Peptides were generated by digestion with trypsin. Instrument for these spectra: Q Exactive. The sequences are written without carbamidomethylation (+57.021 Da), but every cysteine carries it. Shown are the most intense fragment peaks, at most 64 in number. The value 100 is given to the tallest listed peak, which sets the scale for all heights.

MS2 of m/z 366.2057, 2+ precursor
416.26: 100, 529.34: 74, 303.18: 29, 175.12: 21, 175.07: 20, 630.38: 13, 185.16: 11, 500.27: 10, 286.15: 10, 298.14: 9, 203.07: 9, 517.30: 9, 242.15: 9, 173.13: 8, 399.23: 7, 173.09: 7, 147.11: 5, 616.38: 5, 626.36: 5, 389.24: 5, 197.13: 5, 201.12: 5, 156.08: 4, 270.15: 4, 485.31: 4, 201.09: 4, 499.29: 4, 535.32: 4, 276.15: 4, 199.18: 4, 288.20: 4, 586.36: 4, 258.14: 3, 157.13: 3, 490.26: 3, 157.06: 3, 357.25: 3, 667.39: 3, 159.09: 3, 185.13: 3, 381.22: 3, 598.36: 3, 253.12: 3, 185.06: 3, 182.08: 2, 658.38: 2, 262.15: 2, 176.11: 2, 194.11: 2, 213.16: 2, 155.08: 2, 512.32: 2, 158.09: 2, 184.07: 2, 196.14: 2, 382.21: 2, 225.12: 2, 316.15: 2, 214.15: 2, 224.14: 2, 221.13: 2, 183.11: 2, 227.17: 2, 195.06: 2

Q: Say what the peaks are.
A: 175.12 = y1 | 416.26 = y4 | 529.34 = y5 | 616.38 = y6 | 203.07 = b2 | 316.15 = b3 | 500.27 = b5 | 158.09 = y1-NH3 | 399.23 = y4-NH3 | 512.32 = y5-NH3 | 598.36 = y6-H2O | 185.06 = b2-H2O | 298.14 = b3-H2O | 175.07 = a2 | 157.13 = internal LA-CO | 173.13 = internal SL-CO | 183.11 = internal SL-H2O | 185.13 = internal LA | 201.12 = internal SL | 242.15 = internal ALG

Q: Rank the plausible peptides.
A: DSLALGR (prob. 85%); alternatively DSLLAGR (prob. 10%)
These differ by one swap of neighbours.